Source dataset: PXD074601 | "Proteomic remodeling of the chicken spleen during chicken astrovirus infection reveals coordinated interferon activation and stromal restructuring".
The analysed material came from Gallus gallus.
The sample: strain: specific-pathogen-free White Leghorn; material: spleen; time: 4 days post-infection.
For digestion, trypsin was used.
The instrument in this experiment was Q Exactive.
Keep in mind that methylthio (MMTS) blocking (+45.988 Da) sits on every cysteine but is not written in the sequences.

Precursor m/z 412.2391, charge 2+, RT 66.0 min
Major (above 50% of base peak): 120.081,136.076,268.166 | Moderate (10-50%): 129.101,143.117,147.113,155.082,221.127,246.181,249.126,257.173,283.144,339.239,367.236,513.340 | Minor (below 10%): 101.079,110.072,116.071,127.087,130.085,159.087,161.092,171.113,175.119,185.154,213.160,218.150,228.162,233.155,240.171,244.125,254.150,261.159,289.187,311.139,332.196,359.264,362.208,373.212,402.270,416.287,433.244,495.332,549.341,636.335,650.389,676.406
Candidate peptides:
- FYPGLVK (very strong, 99%)
Modifications: none | Calculated monoisotopic mass: 822.4640 Da | Precursor error: -0.4 ppm | Cleavages seen: 6 of 6 | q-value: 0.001 | Neutral mass: 822.464 Da | Peptide ends: one end was not made by the enzyme | Stretches of unproven order: none
Explained peaks:
  120.081 immonium F
  127.087 internal PG-CO
  129.101 y1-H2O
  130.085 y1-NH3
  136.076 immonium Y
  143.117 internal GL-CO
  147.113 y1
  155.082 internal PG
  171.113 internal GL
  213.160 internal LV
  246.181 y2
  257.173 y5^2
  268.166 internal PGL
  283.144 a2
  311.139 b2
  359.264 y3
  367.236 internal PGLV
  416.287 y4
  513.340 y5
  676.406 y6